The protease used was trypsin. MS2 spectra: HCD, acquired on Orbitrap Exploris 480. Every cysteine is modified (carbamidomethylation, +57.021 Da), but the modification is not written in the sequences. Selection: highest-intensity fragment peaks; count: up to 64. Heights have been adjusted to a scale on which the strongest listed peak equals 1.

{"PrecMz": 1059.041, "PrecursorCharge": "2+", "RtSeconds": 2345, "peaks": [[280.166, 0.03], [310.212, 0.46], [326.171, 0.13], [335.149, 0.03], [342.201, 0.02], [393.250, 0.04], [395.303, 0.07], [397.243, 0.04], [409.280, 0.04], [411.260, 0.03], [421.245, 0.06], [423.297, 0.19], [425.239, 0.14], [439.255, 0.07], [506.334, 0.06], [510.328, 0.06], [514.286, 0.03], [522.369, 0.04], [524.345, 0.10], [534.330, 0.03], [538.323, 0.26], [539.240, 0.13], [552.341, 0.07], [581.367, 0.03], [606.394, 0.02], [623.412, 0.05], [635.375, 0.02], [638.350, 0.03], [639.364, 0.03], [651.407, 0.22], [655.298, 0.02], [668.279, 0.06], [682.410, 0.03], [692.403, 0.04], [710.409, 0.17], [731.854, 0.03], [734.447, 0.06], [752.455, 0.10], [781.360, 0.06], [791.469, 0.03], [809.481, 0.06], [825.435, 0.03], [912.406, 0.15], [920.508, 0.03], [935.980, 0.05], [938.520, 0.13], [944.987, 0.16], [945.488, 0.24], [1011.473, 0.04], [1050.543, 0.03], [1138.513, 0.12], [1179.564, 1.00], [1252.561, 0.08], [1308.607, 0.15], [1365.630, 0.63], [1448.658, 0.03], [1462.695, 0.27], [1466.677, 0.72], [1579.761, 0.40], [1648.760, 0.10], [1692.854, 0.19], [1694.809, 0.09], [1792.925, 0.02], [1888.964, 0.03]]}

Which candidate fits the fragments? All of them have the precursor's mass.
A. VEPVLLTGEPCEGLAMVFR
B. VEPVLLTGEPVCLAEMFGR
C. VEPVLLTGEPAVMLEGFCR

C, peptide VEPVLLTGEPAVMLEGFCR.

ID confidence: almost certain
Marked peaks:
mz,ion
335.149,y2
539.240,y4
668.279,y5
781.360,y6
912.406,y7
1011.473,y8
1179.564,y10
1308.607,y11
1365.630,y12
1466.677,y13
1579.761,y14
1692.854,y15
1888.964,y17
944.987,y17++
326.171,b3
425.239,b4
538.323,b5
651.407,b6
752.455,b7
809.481,b8
938.520,b9
1448.658,y13-H2O
935.980,y17-H2O++
734.447,b7-H2O
791.469,b8-H2O
920.508,b9-H2O
397.243,a4
510.328,a5
623.412,a6
310.212,int. PVL
423.297,int. PVLL
439.255,int. EPVL
524.345,int. PVLLT
581.367,int. PVLLTG
945.488,y17++ M+1
Further peaks fit a co-eluting peptide: LLGSVGEPINPEAWMWYR (2+), giving y4 655.298, y8 1138.513, y9 1252.561, y11 1462.695, y13 1648.760